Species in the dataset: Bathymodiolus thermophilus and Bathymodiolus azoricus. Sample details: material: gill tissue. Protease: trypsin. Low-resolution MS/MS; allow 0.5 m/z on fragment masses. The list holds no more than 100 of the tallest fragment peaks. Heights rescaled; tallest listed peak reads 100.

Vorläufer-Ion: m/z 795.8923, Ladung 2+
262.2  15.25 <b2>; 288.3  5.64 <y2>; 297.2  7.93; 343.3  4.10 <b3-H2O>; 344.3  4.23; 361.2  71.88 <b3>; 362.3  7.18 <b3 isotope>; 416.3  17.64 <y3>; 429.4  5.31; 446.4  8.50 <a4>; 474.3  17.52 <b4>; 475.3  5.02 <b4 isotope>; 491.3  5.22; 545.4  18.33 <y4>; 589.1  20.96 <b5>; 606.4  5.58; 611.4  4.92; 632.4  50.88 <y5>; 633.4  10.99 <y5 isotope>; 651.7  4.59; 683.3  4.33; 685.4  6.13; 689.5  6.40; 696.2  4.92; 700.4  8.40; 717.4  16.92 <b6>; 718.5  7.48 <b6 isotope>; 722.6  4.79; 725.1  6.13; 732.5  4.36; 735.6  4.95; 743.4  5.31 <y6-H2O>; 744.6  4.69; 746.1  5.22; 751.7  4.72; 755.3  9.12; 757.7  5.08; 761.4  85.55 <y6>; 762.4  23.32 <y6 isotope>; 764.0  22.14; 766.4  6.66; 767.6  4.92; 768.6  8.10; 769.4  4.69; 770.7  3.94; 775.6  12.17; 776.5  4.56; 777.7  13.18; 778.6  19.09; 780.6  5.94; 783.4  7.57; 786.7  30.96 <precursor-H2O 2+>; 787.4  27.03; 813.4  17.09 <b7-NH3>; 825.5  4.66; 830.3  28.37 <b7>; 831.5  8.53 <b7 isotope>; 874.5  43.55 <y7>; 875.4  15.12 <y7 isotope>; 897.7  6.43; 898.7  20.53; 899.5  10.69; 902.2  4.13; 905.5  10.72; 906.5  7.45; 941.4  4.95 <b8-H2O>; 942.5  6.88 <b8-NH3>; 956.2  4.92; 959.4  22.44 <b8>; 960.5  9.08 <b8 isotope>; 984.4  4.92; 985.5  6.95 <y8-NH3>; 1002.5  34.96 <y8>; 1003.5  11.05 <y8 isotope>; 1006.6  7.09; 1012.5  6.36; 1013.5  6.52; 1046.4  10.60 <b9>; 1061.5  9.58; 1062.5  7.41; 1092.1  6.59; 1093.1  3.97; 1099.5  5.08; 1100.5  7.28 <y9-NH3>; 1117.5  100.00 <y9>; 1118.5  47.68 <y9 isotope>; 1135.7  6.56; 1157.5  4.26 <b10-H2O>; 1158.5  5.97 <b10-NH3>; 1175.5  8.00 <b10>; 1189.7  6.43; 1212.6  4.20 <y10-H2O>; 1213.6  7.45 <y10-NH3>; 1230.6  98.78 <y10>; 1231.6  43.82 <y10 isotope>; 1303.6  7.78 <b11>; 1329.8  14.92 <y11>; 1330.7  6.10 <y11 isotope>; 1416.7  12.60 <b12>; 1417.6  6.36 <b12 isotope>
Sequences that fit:
- M(ox)NVIDQIESEQLR (near certain, 99%)
Modified residues: oxidation on M1 | Theoretical neutral mass: 1589.7719 Da | Share of listed intensity explained: 72% | Backbone bonds with an ion: 11 of 12 | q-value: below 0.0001 | Measured neutral mass: 1589.770 Da | Order not shown by the fragments: M1-N2